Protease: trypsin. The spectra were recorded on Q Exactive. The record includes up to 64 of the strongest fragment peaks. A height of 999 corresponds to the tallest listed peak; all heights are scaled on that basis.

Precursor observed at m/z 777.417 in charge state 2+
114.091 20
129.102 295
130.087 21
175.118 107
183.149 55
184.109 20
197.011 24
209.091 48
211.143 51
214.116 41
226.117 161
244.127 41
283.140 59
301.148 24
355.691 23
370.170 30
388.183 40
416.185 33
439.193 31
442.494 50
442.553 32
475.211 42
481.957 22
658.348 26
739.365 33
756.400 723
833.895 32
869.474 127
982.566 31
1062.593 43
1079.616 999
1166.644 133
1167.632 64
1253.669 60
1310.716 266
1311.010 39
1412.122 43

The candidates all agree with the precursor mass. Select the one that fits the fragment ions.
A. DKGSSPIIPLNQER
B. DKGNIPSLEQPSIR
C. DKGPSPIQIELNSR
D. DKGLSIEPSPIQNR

Candidate A: DKGSSPIIPLNQER.

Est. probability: 0.99
Ion assignments:
  175.118 y1
  183.149 internal-PI-CO
  211.143 internal-PI
  226.117 b2-H2O
  244.127 b2
  283.140 b3-H2O
  301.148 b3
  370.170 b4-H2O
  388.183 b4
  475.211 b5
  739.365 y6-NH3
  756.400 y6
  869.474 y7
  982.566 y8
  1062.593 y9-NH3
  1079.616 y9
  1166.644 y10
  1253.669 y11
  1310.716 y12